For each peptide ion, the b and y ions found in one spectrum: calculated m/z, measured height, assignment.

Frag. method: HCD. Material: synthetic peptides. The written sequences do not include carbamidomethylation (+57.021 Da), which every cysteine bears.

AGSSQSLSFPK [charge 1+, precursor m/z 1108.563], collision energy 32
147.113:11[y1]  216.098:25[b3]  244.166:100[y2]  303.130:16[b4]  391.234:49[y3]  431.188:20[b5]  478.266:70[y4]  518.221:20[b6]  591.350:31[y5]  631.305:15[b7]
678.382:39[y6]  718.337:21[b8]  865.405:17[b9]

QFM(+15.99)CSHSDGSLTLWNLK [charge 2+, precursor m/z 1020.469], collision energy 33
147.113:44[y1]  260.197:58[y2]  276.134:10[b2]  374.240:89[y3]  423.170:11[b3]  560.319:100[y4]  673.403:28[y5]  684.271:13[b12++]  685.857:10[y12++]  774.451:22[y6]
809.388:8[y14++]  882.906:11[y15++]  887.535:9[y7]  1031.588:31[y9]  1146.615:11[y10]  1233.647:61[y11]  1370.706:30[y12]  1457.738:9[y13]

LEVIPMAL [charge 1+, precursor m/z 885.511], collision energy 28
203.139:2[y2]  243.134:21[b2]  334.180:4[y3]  342.202:45[b3]  431.232:100[y4]  455.286:8[b4]  544.316:8[y5]  552.339:3[b5]  754.417:5[b7]

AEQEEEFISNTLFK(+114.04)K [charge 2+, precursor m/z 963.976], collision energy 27
147.113:2[y1]  201.087:13[b2]  329.146:23[b3]  389.251:47[y2]  458.188:18[b4]  536.319:39[y3]  587.231:17[b5]  649.403:15[y4]  716.273:22[b6]  750.451:15[y5]
799.907:3[y12++]  863.342:27[b7]  863.936:12[y13++]  864.494:23[y6]  928.457:2[y14++]  951.526:100[y7]  976.426:19[b8]  1063.458:5[b9]  1064.610:46[y8]  1211.678:44[y9]
1278.548:5[b11]  1340.721:29[y10]  1391.633:1[b12]  1469.763:22[y11]  1538.701:2[b13]  1598.806:13[y12]  1726.865:2[y13]

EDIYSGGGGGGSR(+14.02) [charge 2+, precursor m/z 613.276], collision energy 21
245.077:25[b2]  333.188:2[y3]  358.161:48[b3]  390.210:6[y4]  434.699:22[y10++]  447.231:8[y5]  491.241:24[y11++]  504.252:13[y6]  521.224:19[b4]  548.755:2[y12++]
561.274:24[y7]  608.256:17[b5]  618.295:74[y8]  665.278:4[b6]  705.327:100[y9]  722.299:3[b7]  779.321:2[b8]  836.342:1[b9]  868.391:64[y10]  981.475:5[y11]

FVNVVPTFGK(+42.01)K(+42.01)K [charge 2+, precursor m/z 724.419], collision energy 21
247.144:4[b2]  361.187:10[b3]  445.261:1[y7++]  460.255:31[b4]  494.795:1[y8++]  544.345:1[y4]  559.324:31[b5]  601.351:4[y10++]  792.461:1[y6]  889.514:100[y7]
988.583:21[y8]  1087.651:3[y9]  1201.694:5[y10]

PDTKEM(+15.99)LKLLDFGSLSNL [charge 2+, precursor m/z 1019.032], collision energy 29
132.102:8[y1]  213.087:35[b2]  246.145:50[y2]  314.135:35[b3]  333.177:38[y3]  442.230:35[b4]  446.261:19[y4]  571.272:35[b5]  590.314:19[y6]  650.844:12[b11++]
718.308:31[b6]  724.379:23[b12++]  737.383:46[y7]  752.889:31[b13++]  796.405:73[b14++]  831.392:62[b7]  852.410:19[y8]  852.948:92[b15++]  862.469:19[y15++]  896.464:100[b16++]
912.992:73[y16++]  953.485:92[b17++]  959.487:46[b8]  965.494:19[y9]  1072.571:58[b9]  1078.578:15[y10]  1185.655:69[b10]  1206.673:19[y11]  1300.682:65[b11]  1319.757:15[y12]
1447.750:27[b12]  1466.792:12[y13]  1504.772:12[b13]  1591.804:12[b14]  1595.835:12[y14]

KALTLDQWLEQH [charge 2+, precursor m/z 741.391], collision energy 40
156.077:100[y1]  200.139:10[b2]  284.135:9[y2]  313.223:12[b3]  413.178:11[y3]  414.271:5[b4]  526.262:10[y4]  527.355:4[b5]  642.382:5[b6]  712.341:5[y5]
770.441:4[b7]  955.427:2[y7]  956.520:3[b8]  1068.511:2[y8]  1069.604:1[b9]  1169.559:1[y9]

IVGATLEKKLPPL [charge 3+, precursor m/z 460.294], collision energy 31
213.160:16[b2]  229.155:40[y2]  326.207:100[y3]  412.766:2[y7++]  439.292:3[y4]  442.266:2[b5]  469.308:5[y8++]  519.832:17[y9++]  555.350:6[b6]  567.386:4[y5]
575.863:1[b11++]  583.861:85[y11++]  624.390:4[b12++]  633.395:47[y12++]  695.481:9[y6]  824.524:11[y7]  937.608:4[y8]  940.583:11[b9]  1038.656:2[y9]